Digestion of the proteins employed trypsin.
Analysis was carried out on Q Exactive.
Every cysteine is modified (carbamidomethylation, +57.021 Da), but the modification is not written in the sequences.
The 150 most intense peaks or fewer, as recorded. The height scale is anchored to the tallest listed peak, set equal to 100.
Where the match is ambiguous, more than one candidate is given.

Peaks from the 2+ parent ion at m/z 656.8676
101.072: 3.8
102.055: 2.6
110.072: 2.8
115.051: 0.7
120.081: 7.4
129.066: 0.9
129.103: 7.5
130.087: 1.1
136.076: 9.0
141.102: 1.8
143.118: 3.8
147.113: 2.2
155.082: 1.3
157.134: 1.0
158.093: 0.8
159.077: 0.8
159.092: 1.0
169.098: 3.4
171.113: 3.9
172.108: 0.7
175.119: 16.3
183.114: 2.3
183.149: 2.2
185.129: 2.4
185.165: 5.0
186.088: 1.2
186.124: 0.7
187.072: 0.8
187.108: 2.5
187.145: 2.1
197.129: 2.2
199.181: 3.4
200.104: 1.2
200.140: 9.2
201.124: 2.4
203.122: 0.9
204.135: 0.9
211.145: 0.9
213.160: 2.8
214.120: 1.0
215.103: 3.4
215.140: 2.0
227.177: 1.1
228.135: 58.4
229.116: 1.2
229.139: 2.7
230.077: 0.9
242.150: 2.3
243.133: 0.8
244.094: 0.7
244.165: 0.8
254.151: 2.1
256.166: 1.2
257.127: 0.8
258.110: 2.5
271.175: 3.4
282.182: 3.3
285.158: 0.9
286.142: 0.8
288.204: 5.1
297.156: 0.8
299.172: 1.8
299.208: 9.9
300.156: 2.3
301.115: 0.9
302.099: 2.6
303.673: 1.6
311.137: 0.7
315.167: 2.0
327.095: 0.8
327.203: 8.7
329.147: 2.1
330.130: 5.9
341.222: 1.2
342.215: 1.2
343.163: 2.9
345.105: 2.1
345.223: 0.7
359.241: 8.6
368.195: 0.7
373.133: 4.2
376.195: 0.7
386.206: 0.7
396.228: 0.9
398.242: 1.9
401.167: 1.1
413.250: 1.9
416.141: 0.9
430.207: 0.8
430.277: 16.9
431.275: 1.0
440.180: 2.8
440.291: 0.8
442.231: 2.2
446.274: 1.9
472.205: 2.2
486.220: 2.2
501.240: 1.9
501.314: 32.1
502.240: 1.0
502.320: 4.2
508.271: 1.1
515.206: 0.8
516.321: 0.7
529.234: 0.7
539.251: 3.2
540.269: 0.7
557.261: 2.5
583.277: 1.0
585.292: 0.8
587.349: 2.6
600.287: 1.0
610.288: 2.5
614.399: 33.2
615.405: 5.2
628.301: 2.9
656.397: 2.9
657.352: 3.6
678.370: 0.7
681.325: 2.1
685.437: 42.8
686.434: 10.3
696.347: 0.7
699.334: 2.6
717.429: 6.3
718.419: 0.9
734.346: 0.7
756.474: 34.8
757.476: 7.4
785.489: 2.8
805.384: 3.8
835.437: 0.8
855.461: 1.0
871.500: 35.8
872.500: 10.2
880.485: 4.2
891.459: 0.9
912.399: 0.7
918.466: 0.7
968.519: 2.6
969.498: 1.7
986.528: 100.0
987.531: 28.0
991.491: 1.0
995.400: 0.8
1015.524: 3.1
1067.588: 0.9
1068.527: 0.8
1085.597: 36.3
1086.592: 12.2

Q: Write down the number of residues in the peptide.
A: Number of residues: 14.

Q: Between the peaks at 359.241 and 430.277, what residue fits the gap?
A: The gap comes to 71.036. The residue that fits is alanine (A), residue mass 71.037.

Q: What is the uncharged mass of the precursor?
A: Using (m/z − 1.00728) × 2, the mass is 1311.721 Da.

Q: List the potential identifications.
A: GGIVDDAALAAALR - 0.99

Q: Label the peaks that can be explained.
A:
mz,ion
175.119,y1
288.204,y2
359.241,y3
430.277,y4
501.314,y5
614.399,y6
685.437,y7
756.474,y8
871.500,y9
986.528,y10
1085.597,y11
115.051,b2
228.135,b3
327.203,b4
442.231,b5
557.261,b6
699.334,b8
158.093,y1-NH3
271.175,y2-NH3
342.215,y3-NH3
413.250,y4-NH3
968.519,y10-H2O
969.498,y10-NH3
1067.588,y11-H2O
539.251,b6-H2O
610.288,b7-H2O
681.325,b8-H2O
200.140,a3
299.208,a4
143.118,GI-CO internal
157.134,AL-CO internal
159.077,DA-CO internal
171.113,GI internal
185.129,AL internal
185.165,IV-CO internal
187.072,DA internal
187.108,VD-CO internal
213.160,IV internal
214.120,AAA internal
215.103,VD internal
256.166,AAL internal
258.110,DAA internal
302.099,DDA internal
330.130,VDD internal
401.167,VDDA internal
229.139,b3 13C
502.320,y5 13C
615.405,y6 13C
757.476,y8 13C
872.500,y9 13C
987.531,y10 13C
1086.592,y11 13C
Probably mixed in: LIAPIAMEEGLR, charge 2, m/z 656.87; its peaks: b2 227.177, y3 345.223, y6 734.346, y7 805.384, y9 1015.524